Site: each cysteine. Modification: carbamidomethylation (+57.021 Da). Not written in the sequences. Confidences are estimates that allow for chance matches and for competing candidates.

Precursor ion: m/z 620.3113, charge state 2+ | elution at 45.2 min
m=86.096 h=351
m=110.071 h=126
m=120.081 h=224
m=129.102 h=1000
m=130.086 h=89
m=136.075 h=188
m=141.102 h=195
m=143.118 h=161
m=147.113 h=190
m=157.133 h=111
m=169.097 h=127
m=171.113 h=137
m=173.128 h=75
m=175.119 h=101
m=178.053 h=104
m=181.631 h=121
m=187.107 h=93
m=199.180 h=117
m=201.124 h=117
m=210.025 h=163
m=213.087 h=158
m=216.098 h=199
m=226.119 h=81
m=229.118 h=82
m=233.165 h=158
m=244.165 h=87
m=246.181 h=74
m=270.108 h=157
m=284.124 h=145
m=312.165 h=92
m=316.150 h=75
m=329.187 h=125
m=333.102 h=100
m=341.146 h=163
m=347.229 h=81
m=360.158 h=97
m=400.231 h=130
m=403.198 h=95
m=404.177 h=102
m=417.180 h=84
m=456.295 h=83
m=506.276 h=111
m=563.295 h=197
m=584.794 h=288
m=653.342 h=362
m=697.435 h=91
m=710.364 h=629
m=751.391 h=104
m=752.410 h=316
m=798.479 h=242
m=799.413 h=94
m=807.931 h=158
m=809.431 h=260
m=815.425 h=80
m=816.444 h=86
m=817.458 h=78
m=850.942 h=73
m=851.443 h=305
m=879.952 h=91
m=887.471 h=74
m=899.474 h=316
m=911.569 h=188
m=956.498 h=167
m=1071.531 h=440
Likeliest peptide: no confident match
Precursor neutral mass: 1238.608 Da

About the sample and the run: Source species: Mus musculus. Conditions of this sample: material: keratinocytes; genotype: Cre-inducible TurboID-MAP3K1 transgenic. Protease: trypsin. Which instrument and fragmentation? Orbitrap Eclipse and HCD.